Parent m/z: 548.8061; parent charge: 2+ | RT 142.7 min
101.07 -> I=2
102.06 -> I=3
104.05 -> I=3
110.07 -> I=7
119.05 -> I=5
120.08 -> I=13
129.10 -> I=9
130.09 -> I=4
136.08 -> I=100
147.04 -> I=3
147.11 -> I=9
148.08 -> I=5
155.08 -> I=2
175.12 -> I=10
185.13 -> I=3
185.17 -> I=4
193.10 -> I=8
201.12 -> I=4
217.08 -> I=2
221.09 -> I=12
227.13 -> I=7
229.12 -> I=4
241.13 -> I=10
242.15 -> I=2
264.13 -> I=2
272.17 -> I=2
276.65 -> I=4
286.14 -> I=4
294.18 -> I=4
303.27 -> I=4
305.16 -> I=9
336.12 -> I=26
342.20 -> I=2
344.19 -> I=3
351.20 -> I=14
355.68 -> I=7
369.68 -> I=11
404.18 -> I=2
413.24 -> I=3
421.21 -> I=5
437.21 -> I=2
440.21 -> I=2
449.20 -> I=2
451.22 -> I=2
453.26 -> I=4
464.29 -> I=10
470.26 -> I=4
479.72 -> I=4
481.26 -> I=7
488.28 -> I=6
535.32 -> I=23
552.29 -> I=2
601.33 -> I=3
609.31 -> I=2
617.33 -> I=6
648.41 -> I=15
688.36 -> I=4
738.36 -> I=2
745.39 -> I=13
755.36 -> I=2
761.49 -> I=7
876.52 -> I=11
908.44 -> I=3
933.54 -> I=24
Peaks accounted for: 147.11 -> y1 +K | 294.18 -> y2 +F | 351.20 -> y3 +G | 464.29 -> y4 +L | 535.32 -> y5 +A | 648.41 -> y6 +I | 761.49 -> y7 +L | 876.52 -> y8 +D | 933.54 -> y9 +G | 221.09 -> b2 +YG | 336.12 -> b3 +D | 449.20 -> b4 +L | 129.10 -> y1-H2O | 130.09 -> y1-NH3 | 193.10 -> a2 | 421.21 -> a4 | 185.13 -> int. IA | 201.12 -> int. DL-CO | 229.12 -> int. DL | 242.15 -> int. ALG | 286.14 -> int. GDL | 342.20 -> int. DLI | 413.24 -> int. DLIA | 120.08 -> Imm-F | 136.08 -> Imm-Y
Ranking:
1. YGDLIALGFK (very high)
Elemental formula: C53H81N11O14
Monoisotopic mass: 1095.5964 Da
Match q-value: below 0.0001

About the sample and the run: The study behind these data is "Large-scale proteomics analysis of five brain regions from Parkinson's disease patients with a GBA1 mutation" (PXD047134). This sample is of Homo sapiens origin. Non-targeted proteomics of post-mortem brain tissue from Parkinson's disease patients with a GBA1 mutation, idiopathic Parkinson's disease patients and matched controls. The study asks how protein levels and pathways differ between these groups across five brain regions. Sample details: material: brain tissue; clinical group: idiopathic Parkinson's disease. Proteolysis was carried out with trypsin. Fragmentation by HCD; spectra measured on Q Exactive HF.